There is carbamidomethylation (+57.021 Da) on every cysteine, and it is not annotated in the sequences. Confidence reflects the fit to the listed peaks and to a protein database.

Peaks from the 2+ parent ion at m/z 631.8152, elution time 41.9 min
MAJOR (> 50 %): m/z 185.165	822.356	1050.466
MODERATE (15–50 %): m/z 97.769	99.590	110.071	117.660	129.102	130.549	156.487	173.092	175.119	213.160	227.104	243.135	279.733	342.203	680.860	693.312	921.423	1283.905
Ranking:
1. VIEVESSSEQR [0.99]
Mass error: +0.7 ppm
Matched intensity: 59%
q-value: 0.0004
Stretches of unproven order: V1-I2, S6-Q10
Peak assignments: 175.119 [y1], 185.165 [a2], 213.160 [b2], 243.135 [int IE], 342.203 [b3], 693.312 [y6], 822.356 [y7], 921.423 [y8], 1050.466 [y9]

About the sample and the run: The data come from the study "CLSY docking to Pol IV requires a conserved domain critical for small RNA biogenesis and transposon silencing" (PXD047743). The analysed material came from Arabidopsis thaliana. Experimental condition: material: flowers, immunoprecipitated. Peptides were produced with trypsin as the protease. Recorded on Q Exactive.